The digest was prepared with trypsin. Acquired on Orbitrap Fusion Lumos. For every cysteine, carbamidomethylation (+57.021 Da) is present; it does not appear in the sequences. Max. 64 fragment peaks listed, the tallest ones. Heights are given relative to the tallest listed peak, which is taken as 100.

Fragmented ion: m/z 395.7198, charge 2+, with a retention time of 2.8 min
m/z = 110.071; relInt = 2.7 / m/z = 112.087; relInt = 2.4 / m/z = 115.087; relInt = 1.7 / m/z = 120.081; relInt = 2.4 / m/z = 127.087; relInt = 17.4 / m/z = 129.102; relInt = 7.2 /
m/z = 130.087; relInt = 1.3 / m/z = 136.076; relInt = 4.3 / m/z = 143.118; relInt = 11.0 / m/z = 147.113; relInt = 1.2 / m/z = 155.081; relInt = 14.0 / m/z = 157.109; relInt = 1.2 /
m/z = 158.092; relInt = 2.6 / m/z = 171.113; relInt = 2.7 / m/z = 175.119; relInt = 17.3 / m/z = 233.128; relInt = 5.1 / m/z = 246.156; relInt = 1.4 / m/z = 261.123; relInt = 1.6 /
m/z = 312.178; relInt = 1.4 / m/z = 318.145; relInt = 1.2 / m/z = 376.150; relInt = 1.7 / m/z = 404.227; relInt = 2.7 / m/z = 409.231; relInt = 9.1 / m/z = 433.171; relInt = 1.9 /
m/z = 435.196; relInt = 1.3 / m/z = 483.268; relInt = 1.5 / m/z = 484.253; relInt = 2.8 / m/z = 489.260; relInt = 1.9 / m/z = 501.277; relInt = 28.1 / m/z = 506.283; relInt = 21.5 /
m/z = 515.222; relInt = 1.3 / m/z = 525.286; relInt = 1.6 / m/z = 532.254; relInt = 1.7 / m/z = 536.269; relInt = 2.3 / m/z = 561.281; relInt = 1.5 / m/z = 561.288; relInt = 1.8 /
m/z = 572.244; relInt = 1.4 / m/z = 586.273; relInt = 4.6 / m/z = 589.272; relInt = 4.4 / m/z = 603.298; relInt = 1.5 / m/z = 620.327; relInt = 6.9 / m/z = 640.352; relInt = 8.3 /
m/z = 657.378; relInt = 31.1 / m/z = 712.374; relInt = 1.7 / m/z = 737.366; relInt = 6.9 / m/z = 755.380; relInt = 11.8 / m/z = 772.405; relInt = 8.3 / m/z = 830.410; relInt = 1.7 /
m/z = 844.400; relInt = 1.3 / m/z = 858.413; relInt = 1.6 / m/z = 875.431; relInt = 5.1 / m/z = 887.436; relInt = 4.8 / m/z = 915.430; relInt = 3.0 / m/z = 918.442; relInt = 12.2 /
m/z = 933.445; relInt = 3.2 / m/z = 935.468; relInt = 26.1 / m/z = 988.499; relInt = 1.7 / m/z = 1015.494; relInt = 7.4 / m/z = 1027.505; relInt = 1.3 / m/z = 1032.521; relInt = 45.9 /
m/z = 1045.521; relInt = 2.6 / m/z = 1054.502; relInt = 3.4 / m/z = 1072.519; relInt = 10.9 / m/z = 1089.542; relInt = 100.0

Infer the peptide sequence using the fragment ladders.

The precursor ion (m/z 395.7198, charge 2+) has a neutral mass of 789.425 Da.

Start at 19.018 (water plus a proton) and follow the y series from the C-terminus:
y1 175.119: +156.101 = R
y2 312.178: +137.059 = H
y3 409.231: +97.053 = P
y4 506.283: +97.052 = P
y5 620.327: +114.044 = N
Taking the last y ion from MH+ leaves 170.11 = maybe A + V, or G + L/I; order not shown

Sequence with mass gaps: <170.11>NPPHR.

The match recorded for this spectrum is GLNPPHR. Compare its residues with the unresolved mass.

170.11 Da is GL, whose residues add up to 170.106.
Whole peptide: calculated 789.425 Da, measured 789.425.

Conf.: high
Explained peaks:
H immonium 110.071
R-17 immonium 112.087
a2 143.118
y1-18 157.109
y1-17 158.092
b2 171.113
y1 175.119
y2 312.178
y3 409.231
y4-17 489.260
y4 506.283
y5-17 603.298
y5 620.327